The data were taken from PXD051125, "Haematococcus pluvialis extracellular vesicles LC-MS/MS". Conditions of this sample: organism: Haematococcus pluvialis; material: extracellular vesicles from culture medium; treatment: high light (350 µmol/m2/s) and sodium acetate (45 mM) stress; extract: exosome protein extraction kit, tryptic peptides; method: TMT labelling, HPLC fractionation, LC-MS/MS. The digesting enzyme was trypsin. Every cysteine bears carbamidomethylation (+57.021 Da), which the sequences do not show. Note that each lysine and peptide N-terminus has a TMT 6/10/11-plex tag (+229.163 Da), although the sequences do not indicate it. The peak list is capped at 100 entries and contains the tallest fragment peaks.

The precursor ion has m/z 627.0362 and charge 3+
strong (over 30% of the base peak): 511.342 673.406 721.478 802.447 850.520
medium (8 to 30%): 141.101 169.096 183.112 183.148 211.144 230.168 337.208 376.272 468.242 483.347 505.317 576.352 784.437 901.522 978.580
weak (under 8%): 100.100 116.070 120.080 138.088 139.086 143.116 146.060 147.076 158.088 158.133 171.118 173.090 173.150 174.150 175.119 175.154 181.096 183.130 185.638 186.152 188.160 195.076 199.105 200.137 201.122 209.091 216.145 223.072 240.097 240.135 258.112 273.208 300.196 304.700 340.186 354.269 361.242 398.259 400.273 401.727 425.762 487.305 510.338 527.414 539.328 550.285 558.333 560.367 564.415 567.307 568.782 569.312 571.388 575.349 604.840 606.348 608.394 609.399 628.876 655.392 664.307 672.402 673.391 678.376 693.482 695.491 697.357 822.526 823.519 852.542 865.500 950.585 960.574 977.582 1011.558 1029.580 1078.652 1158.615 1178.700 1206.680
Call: APIPLEQVEPAEK
ID confidence: confident, 99%
Elemental formula: C80[13C]8H145N17[15N]2O25
Calculated monoisotopic mass: 1878.0868 Da
Error: -0.0 ppm
Observed mass: 1878.087 Da
Identified fragments: y1 376.272, y2 505.317, y3 576.352, y4 673.406, y4 2+ 337.208, y5 802.447, y5 2+ 401.727, y6 901.522, y7 1029.580, y8 1158.615, b2 398.259, b3 511.342, b4 608.394, b5 721.478, b6 850.520, b7 978.580, b9 1206.680, y2-H2O 487.305, y4-H2O 655.392, y5-H2O 784.437, y7-H2O 1011.558, b7-H2O 960.574, a1 273.208, a3 483.347, a5 693.482, a6 822.526, a7 950.585, a9 1178.700, internal PA-CO 141.101, internal PA 169.096, internal PI-CO 183.148, internal PI 211.144, internal PLE 340.186, internal PLEQ 468.242, internal PIPLEQ 678.376, intact tag 230.168